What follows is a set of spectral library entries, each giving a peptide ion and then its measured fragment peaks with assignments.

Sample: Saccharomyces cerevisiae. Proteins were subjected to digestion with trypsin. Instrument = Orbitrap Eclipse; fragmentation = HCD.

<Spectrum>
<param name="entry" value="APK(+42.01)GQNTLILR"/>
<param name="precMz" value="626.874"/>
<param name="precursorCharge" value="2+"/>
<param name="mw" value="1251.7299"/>
<data>
  <peak mz="126.092" intensity="61" annotation="imm. K(ac)-NH3"/>
  <peak mz="129.102" intensity="7"/>
  <peak mz="136.076" intensity="7"/>
  <peak mz="141.103" intensity="9" annotation="a2"/>
  <peak mz="143.118" intensity="5" annotation="imm. K(ac)"/>
  <peak mz="175.120" intensity="28" annotation="y1"/>
  <peak mz="181.568" intensity="29"/>
  <peak mz="188.140" intensity="10"/>
  <peak mz="199.181" intensity="36" annotation="internal LI-CO"/>
  <peak mz="227.177" intensity="12" annotation="internal LI"/>
  <peak mz="261.127" intensity="5"/>
  <peak mz="268.167" intensity="11" annotation="internal PK(+42.01)"/>
  <peak mz="288.204" intensity="11" annotation="y2"/>
  <peak mz="339.204" intensity="33" annotation="b3"/>
  <peak mz="341.219" intensity="16"/>
  <peak mz="395.171" intensity="8"/>
  <peak mz="400.230" intensity="7"/>
  <peak mz="413.182" intensity="6"/>
  <peak mz="414.236" intensity="6"/>
  <peak mz="469.279" intensity="5"/>
  <peak mz="542.829" intensity="11" annotation="y9^2"/>
  <peak mz="548.320" intensity="15"/>
  <peak mz="591.355" intensity="100" annotation="y10^2"/>
  <peak mz="615.421" intensity="7" annotation="y5"/>
  <peak mz="676.378" intensity="6"/>
  <peak mz="677.383" intensity="6"/>
  <peak mz="729.463" intensity="10" annotation="y6"/>
  <peak mz="831.456" intensity="6"/>
  <peak mz="832.458" intensity="6"/>
  <peak mz="857.521" intensity="11" annotation="y7"/>
  <peak mz="876.468" intensity="5"/>
  <peak mz="895.461" intensity="5"/>
  <peak mz="896.455" intensity="13"/>
  <peak mz="914.543" intensity="81" annotation="y8"/>
  <peak mz="960.498" intensity="11"/>
  <peak mz="961.502" intensity="19"/>
  <peak mz="1024.495" intensity="10"/>
  <peak mz="1025.497" intensity="35"/>
  <peak mz="1038.554" intensity="7"/>
  <peak mz="1084.648" intensity="35" annotation="y9"/>
</data>
</Spectrum>
Posterior probability: 0.99

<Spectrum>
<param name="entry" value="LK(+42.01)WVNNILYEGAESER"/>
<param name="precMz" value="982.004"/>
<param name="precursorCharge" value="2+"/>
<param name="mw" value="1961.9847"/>
<data>
  <peak mz="159.092" intensity="13" annotation="imm. W"/>
  <peak mz="175.119" intensity="23" annotation="y1"/>
  <peak mz="181.564" intensity="36"/>
  <peak mz="258.160" intensity="9"/>
  <peak mz="267.171" intensity="11" annotation="b2-NH3"/>
  <peak mz="268.166" intensity="8"/>
  <peak mz="284.198" intensity="100" annotation="b2"/>
  <peak mz="285.157" intensity="9"/>
  <peak mz="294.953" intensity="20"/>
  <peak mz="391.194" intensity="15" annotation="y3"/>
  <peak mz="470.277" intensity="35" annotation="b3"/>
  <peak mz="514.244" intensity="8" annotation="internal WVNN"/>
  <peak mz="569.347" intensity="10" annotation="b4"/>
  <peak mz="594.300" intensity="9"/>
  <peak mz="607.321" intensity="11"/>
  <peak mz="648.296" intensity="38" annotation="y6"/>
  <peak mz="653.371" intensity="8"/>
  <peak mz="665.337" intensity="11"/>
  <peak mz="706.388" intensity="13"/>
  <peak mz="747.312" intensity="8"/>
  <peak mz="777.339" intensity="31" annotation="y7"/>
  <peak mz="781.411" intensity="7"/>
  <peak mz="849.461" intensity="10"/>
  <peak mz="940.402" intensity="55" annotation="y8"/>
  <peak mz="978.499" intensity="8"/>
  <peak mz="990.559" intensity="9"/>
  <peak mz="1014.471" intensity="11"/>
  <peak mz="1053.486" intensity="89" annotation="y9"/>
  <peak mz="1166.571" intensity="26" annotation="y10"/>
  <peak mz="1232.710" intensity="8"/>
  <peak mz="1280.617" intensity="28" annotation="y11"/>
  <peak mz="1377.634" intensity="11" annotation="y12-NH3"/>
  <peak mz="1394.661" intensity="72" annotation="y12"/>
  <peak mz="1441.842" intensity="12"/>
  <peak mz="1442.849" intensity="19"/>
  <peak mz="1476.717" intensity="7"/>
  <peak mz="1493.731" intensity="43" annotation="y13"/>
  <peak mz="1612.801" intensity="40"/>
  <peak mz="1662.784" intensity="8" annotation="y14-NH3"/>
  <peak mz="1679.807" intensity="57" annotation="y14"/>
</data>
</Spectrum>
Posterior probability: 0.95

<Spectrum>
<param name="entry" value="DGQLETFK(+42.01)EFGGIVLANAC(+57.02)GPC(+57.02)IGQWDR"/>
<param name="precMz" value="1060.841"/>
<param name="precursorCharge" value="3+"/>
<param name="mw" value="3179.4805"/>
<data>
  <peak mz="175.119" intensity="32" annotation="y1"/>
  <peak mz="181.567" intensity="46"/>
  <peak mz="186.088" intensity="13" annotation="internal GQ"/>
  <peak mz="283.105" intensity="9" annotation="b3-H2O"/>
  <peak mz="290.147" intensity="13" annotation="y2"/>
  <peak mz="294.952" intensity="30"/>
  <peak mz="300.156" intensity="10" annotation="internal K(+42.01)E"/>
  <peak mz="301.115" intensity="55" annotation="b3"/>
  <peak mz="315.112" intensity="10" annotation="internal C(+57.02)GP"/>
  <peak mz="414.199" intensity="18" annotation="b4"/>
  <peak mz="447.225" intensity="10" annotation="internal FK(+42.01)E"/>
  <peak mz="476.226" intensity="19" annotation="y3"/>
  <peak mz="516.242" intensity="18" annotation="y8^2"/>
  <peak mz="543.243" intensity="12" annotation="b5"/>
  <peak mz="548.273" intensity="9" annotation="internal ETFK(+42.01)"/>
  <peak mz="644.289" intensity="11" annotation="b6"/>
  <peak mz="661.306" intensity="75" annotation="y5"/>
  <peak mz="773.347" intensity="14" annotation="b7-H2O"/>
  <peak mz="774.389" intensity="17" annotation="y6"/>
  <peak mz="791.362" intensity="13" annotation="b7"/>
  <peak mz="934.420" intensity="13" annotation="y7"/>
  <peak mz="943.450" intensity="10" annotation="b8-H2O"/>
  <peak mz="961.464" intensity="17" annotation="b8"/>
  <peak mz="1031.473" intensity="54" annotation="y8"/>
  <peak mz="1072.492" intensity="10" annotation="b9-H2O"/>
  <peak mz="1088.495" intensity="100" annotation="y9"/>
  <peak mz="1231.502" intensity="11" annotation="y10-NH3"/>
  <peak mz="1237.578" intensity="10" annotation="b10"/>
  <peak mz="1248.527" intensity="98" annotation="y10"/>
  <peak mz="1319.564" intensity="40" annotation="y11"/>
  <peak mz="1333.605" intensity="10" annotation="b12-H2O"/>
  <peak mz="1351.620" intensity="25" annotation="b12"/>
  <peak mz="1416.585" intensity="13" annotation="y12-NH3"/>
  <peak mz="1433.609" intensity="57" annotation="y12"/>
  <peak mz="1465.706" intensity="9"/>
  <peak mz="1487.622" intensity="12" annotation="y13-NH3"/>
  <peak mz="1488.623" intensity="12" annotation="y13-NH3 M+1"/>
  <peak mz="1504.646" intensity="48" annotation="y13"/>
  <peak mz="1617.728" intensity="31" annotation="y14"/>
  <peak mz="1716.797" intensity="13" annotation="y15"/>
</data>
</Spectrum>
Posterior probability: 0.99